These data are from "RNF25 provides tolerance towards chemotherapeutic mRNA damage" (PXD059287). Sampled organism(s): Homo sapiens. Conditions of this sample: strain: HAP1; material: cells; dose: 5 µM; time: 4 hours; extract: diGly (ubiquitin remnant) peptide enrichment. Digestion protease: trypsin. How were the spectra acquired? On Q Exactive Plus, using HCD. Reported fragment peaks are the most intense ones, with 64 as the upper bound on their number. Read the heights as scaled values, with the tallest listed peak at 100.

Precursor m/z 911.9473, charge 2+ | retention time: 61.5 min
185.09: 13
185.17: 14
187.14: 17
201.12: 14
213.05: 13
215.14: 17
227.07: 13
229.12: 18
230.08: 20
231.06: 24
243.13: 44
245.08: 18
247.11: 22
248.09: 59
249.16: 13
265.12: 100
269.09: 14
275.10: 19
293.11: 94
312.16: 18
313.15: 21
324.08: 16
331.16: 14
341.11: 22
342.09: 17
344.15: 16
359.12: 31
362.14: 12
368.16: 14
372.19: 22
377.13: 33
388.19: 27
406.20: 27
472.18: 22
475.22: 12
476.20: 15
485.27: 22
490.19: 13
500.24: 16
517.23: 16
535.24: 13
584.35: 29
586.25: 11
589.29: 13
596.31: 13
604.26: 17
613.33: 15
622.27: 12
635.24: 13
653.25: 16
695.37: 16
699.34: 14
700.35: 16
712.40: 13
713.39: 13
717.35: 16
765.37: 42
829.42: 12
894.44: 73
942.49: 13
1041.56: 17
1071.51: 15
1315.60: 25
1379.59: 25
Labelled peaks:
248.09,y2 +DN
377.13,y3 +E
476.20,y4 +V
293.11,b2 +EY
406.20,b3 +L
535.24,b4 +E
622.27,b5 +S
230.08,y2-H2O
231.06,y2-NH3
359.12,y3-H2O
275.10,b2-H2O
388.19,b3-H2O
517.23,b4-H2O
604.26,b5-H2O
717.35,b6-H2O
265.12,a2
344.15,int VED
485.27,int K[GG]EL
584.35,int K[GG]ELV
613.33,int LQK[GG]E
Peptide matches:
* EYLESLQK[GG]ELVEDN	90%
Mods: a diglycine remnant of ubiquitin on K8
Elemental formula: C78H123N19O31
Precursor error: +9.2 ppm
Measured neutral mass: 1821.880 Da
Order not shown by the fragments: E1-Y2, L6-L10, D13-N14